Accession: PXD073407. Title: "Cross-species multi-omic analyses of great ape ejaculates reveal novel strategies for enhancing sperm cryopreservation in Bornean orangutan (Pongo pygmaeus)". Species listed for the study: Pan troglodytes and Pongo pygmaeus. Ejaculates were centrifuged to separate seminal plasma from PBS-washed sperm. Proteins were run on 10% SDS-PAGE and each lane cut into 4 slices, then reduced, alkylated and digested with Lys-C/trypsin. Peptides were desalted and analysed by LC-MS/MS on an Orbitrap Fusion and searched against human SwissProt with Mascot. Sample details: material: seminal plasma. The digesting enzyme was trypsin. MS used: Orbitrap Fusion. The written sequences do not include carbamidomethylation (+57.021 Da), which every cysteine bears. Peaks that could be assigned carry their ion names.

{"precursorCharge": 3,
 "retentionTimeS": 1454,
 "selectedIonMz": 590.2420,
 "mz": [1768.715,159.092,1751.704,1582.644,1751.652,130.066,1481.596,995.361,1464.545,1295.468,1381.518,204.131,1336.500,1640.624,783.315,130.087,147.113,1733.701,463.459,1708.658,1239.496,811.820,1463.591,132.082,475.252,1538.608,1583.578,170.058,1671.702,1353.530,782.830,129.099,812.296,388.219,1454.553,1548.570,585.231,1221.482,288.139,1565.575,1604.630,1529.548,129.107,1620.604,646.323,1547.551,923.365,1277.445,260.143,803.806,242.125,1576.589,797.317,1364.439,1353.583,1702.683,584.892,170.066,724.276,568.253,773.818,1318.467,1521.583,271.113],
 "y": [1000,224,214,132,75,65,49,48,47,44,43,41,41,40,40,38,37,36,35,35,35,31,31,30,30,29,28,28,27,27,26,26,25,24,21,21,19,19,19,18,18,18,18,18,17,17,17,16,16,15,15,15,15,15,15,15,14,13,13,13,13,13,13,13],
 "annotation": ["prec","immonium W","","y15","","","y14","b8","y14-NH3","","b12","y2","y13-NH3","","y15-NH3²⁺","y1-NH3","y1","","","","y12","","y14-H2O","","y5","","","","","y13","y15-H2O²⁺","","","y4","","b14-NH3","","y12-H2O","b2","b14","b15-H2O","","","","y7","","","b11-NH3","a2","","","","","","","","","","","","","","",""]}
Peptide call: WTQNPSQDQGNSPSGK with a calcium ion in place of two protons (+37.947 Da) (unlocalised), 90%
Neutral mass: 1767.704 Da